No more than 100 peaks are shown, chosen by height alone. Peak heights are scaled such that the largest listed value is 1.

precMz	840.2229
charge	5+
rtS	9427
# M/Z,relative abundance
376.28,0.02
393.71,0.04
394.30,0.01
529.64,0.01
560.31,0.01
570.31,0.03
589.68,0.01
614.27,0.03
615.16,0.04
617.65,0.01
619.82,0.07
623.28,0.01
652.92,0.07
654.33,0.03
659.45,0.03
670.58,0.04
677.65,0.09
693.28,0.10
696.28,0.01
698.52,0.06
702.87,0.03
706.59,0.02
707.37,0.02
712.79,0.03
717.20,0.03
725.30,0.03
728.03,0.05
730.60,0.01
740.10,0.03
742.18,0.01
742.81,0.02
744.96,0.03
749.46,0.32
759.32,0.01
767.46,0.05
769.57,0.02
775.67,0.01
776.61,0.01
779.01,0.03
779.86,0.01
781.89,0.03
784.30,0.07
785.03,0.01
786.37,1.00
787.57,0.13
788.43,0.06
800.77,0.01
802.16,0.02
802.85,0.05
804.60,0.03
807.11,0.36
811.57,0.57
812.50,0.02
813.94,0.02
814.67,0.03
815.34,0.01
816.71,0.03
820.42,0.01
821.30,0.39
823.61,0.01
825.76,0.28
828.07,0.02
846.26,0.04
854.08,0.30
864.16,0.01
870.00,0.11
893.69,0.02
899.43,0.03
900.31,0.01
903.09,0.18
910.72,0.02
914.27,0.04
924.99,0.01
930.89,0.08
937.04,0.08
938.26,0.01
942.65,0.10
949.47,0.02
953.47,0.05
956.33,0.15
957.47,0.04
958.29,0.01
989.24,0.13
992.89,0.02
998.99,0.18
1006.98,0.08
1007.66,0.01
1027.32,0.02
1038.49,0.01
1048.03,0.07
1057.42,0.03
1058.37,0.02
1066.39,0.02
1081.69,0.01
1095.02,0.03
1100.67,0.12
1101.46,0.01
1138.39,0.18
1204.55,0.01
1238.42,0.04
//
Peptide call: (+229.16)-ERPEISLPSDFEHTIHVGFDAVTGEFTGIPEQWAR
Certainty: 98%
Molecular formula: C187[13C]4H283N48[15N]O58 | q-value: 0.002 | Taxon: Mus musculus | Precursor neutral mass: 4196.078 Da | Order taken from the database: E1-D10, F11-A21, T23-F26, P30-R35
Interpreted peaks:
m/z 677.65: b10^2
m/z 786.37: y6
m/z 870.00: b21^3
m/z 899.43: y7
m/z 900.31: y7 iso1
m/z 903.09: b22^3
m/z 956.33: y8
m/z 957.47: y8 iso1
m/z 1057.42: y9
m/z 1058.37: y9 iso1

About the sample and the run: The material is from Mus musculus. Recorded for this sample: strain: C57BL/6J background; material: hippocampus; time: postnatal day 20; extract: total proteome (phospho-enrichment flow-through), high-pH reversed-phase fraction; tmt mix: 5 control and 5 Ndr1/2 double knockout hippocampi; fraction: high-pH fraction 4. The sample was digested using trypsin. Mass spectrometer Orbitrap Eclipse, fragmentation CID. Fragments were measured at unit resolution, so match them within 0.5 m/z.